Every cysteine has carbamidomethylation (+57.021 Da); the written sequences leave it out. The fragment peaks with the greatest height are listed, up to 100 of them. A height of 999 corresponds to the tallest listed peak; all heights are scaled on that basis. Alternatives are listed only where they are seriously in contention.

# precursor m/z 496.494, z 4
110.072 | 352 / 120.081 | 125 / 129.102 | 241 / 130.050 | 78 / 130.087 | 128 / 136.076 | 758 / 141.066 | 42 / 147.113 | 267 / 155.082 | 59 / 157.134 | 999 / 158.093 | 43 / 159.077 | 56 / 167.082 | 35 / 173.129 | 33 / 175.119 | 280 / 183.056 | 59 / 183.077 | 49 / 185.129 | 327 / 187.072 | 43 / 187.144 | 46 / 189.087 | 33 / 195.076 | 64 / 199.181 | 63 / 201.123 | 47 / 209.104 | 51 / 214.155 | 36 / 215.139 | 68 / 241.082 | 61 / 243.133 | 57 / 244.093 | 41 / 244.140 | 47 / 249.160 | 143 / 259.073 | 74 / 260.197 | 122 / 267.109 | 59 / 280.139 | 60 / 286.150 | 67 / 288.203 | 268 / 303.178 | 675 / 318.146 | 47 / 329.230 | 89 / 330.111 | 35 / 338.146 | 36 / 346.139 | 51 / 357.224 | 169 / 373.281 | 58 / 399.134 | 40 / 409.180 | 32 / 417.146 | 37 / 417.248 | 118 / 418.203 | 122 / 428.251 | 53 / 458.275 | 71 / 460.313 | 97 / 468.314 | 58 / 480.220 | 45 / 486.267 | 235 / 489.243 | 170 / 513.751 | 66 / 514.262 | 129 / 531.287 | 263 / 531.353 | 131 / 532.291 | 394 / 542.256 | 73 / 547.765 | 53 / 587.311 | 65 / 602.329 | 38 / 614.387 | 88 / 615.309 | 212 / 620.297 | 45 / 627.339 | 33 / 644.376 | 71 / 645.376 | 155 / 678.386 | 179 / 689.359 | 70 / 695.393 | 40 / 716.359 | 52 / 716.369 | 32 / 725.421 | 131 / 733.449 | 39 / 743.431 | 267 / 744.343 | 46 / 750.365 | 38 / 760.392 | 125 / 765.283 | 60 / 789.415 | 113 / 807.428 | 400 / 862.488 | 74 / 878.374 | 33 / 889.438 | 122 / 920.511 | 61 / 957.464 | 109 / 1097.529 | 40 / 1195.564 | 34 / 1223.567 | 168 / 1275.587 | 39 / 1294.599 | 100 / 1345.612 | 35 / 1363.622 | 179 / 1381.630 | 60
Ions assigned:
- y1, 175.12
- y2, 303.18
- y3, 418.20
- y4, 489.24
- y5, 602.33
- y6, 689.36
- y7, 760.39
- y8, 889.44
- y9^2, 513.75
- y10, 1097.53
- b2, 244.14
- b3, 357.22
- b4, 486.27
- b5, 615.31
- b6, 744.34
- b9, 957.46
- b10^2, 547.77
- b11, 1223.57
- b12, 1294.60
- b13, 1381.63
- y1-17, 158.09
- y2-17, 286.15
- b13-18, 1363.62
- a3, 329.23
- a4, 458.28
- a5, 587.31
- a6, 716.36
- a11, 1195.56
- int AAH, 280.14
- int AHE, 338.15
- int AAHE, 409.18
- immonium H, 110.07
Proposed peptide: RSLEEEAAAHEASLADQR
ID confidence: 0.99
Monoisotopic mass: 1981.9453 Da
Bonds covered: 15 of 17
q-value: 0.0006

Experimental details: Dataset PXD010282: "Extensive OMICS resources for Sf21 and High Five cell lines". Organisms in this study: Spodoptera frugiperda and Trichoplusia ni. Conditions of this sample: strain: Sf21; material: cells; extract: tryptic peptides, high pH reversed-phase prefractionated; method: MaxQuant Andromeda peak list, HCD FTMS. Proteins were digested with trypsin. Peaks come from MaxQuant's processed lists, in which most multiply charged fragments are given as 1+.